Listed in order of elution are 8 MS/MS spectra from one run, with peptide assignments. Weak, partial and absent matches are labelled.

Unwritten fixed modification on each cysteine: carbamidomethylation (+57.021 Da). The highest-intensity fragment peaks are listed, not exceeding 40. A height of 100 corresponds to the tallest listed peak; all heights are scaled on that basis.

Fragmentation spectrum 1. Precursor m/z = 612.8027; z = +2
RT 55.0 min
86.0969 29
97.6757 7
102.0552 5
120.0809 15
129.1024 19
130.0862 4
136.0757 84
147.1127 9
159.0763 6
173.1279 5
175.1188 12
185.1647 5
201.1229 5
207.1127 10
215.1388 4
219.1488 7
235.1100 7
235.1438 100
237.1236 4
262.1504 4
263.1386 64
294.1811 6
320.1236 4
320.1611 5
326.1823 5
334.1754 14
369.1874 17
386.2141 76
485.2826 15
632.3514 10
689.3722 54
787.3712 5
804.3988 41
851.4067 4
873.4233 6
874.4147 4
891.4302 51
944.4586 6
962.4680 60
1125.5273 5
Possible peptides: not identified
Neutral mass: 1223.591 Da

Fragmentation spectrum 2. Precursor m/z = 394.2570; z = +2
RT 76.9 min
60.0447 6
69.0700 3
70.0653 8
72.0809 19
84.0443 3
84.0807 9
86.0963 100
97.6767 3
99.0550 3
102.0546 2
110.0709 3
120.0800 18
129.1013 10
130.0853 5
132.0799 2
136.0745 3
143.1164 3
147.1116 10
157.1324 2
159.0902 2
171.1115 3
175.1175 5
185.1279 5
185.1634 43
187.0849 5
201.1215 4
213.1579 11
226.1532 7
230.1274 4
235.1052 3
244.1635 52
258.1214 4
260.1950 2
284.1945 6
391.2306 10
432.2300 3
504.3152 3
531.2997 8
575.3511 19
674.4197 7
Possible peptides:
  IVALFPK (0.95)
PTMs: none | Neutral mass: 786.499 Da
Annotated peaks: 147.1116 -> y1 | 244.1635 -> y2 | 391.2306 -> y3 | 504.3152 -> y4 | 575.3511 -> y5 | 674.4197 -> y6 | 213.1579 -> b2 | 284.1945 -> b3 | 129.1013 -> y1-H2O | 130.0853 -> y1-NH3 | 226.1532 -> y2-H2O | 185.1634 -> a2 | 143.1164 -> internal VA-CO | 157.1324 -> internal AL-CO | 171.1115 -> internal VA | 185.1279 -> internal AL | 70.0653 -> P immonium | 72.0809 -> V immonium | 84.0807 -> K-NH3 immonium | 86.0963 -> L/I immonium | 120.0800 -> F immonium

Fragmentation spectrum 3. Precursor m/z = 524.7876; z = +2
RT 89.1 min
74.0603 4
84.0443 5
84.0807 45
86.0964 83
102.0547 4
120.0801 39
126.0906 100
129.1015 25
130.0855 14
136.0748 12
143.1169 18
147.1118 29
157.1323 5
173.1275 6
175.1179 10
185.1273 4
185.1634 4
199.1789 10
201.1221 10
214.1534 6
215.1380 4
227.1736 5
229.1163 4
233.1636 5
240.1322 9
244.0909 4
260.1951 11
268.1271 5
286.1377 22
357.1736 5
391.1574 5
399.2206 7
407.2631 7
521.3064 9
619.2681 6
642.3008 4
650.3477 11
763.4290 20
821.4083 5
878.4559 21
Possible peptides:
  EGVIENLFK (0.60)
  EGIVENLFK (0.05)
  something else (0.35)
Neutral mass: 1047.561 Da
Annotated peaks (top candidate): 147.1118 -> y1 | 407.2631 -> y3 | 521.3064 -> y4 | 650.3477 -> y5 | 763.4290 -> y6 | 286.1377 -> b3 | 399.2206 -> b4 | 642.3008 -> b6 | 129.1015 -> y1-H2O | 130.0855 -> y1-NH3 | 268.1271 -> b3-H2O | 102.0547 -> a1 | 244.0909 -> internal EN | 357.1736 -> internal IEN | 84.0443 -> E-H2O immonium | 84.0807 -> K-NH3 immonium | 86.0964 -> L/I immonium | 120.0801 -> F immonium

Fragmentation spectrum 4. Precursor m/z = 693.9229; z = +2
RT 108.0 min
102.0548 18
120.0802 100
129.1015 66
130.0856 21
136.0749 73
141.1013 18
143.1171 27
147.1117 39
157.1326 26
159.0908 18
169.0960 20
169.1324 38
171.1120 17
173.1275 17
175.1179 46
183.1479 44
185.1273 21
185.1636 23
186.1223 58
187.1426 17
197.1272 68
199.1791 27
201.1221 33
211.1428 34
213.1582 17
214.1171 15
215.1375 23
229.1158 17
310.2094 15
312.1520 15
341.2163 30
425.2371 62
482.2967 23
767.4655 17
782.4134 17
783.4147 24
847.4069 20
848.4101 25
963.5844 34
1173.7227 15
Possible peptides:
  NVPLPVIAELPPK (0.65)
  something else (0.35)
Neutral mass: 1385.831 Da
Annotated peaks: 147.1117 -> y1 | 341.2163 -> y3 | 767.4655 -> y7 | 963.5844 -> y9 | 482.2967 -> y9^2 | 1173.7227 -> y11 | 214.1171 -> b2 | 129.1015 -> y1-H2O | 130.0856 -> y1-NH3 | 186.1223 -> a2 | 310.2094 -> internal VPL | 102.0548 -> E immonium

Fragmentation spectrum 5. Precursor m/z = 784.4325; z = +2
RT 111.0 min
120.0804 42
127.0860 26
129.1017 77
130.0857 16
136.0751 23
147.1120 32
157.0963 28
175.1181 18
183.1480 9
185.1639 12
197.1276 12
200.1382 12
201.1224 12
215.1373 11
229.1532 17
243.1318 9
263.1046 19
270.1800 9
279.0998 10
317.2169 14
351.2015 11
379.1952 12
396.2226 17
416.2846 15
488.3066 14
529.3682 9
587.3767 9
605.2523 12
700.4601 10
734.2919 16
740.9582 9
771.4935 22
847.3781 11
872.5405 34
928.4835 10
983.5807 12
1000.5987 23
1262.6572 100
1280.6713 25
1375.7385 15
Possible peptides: not identified
Neutral mass: 1566.850 Da

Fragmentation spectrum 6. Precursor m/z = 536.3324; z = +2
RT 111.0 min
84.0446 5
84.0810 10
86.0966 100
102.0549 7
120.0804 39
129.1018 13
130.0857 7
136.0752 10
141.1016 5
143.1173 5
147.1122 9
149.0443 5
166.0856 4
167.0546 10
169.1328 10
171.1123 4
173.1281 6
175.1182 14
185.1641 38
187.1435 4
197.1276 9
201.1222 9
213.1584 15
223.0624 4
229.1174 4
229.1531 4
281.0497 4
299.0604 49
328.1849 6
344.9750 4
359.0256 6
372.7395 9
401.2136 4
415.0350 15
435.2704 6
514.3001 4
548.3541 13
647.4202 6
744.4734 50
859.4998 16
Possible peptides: unknown
Neutral mass: 1070.650 Da

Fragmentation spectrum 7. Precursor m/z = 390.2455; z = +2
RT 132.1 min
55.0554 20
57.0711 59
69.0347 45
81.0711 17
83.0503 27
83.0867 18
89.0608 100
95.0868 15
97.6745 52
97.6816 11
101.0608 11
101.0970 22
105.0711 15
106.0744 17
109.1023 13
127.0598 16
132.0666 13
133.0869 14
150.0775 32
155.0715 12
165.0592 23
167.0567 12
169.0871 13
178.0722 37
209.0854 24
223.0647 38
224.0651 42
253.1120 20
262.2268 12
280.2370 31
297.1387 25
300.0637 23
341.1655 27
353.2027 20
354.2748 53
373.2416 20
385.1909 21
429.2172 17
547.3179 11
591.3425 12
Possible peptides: unassigned
Neutral mass: 778.476 Da

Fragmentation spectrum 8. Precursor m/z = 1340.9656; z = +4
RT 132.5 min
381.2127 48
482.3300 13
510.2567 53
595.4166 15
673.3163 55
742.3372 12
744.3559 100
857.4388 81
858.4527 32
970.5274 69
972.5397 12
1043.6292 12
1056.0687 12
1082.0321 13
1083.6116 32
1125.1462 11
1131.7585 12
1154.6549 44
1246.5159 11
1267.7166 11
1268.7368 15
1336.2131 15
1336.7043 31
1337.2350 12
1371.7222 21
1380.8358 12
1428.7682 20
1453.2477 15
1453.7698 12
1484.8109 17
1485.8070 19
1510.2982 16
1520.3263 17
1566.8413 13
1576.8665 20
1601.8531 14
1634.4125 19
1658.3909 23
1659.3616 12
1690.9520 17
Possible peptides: unknown
Neutral mass: 5359.833 Da

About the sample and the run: Sampled organism(s): Homo sapiens. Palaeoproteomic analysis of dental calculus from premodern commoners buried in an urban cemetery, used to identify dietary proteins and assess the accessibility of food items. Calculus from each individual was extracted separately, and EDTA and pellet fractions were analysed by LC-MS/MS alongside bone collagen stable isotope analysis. Sample conditions: material: dental calculus (archaeological). Proteolysis was carried out with trypsin. Instrument and fragmentation method: Q Exactive Plus, HCD.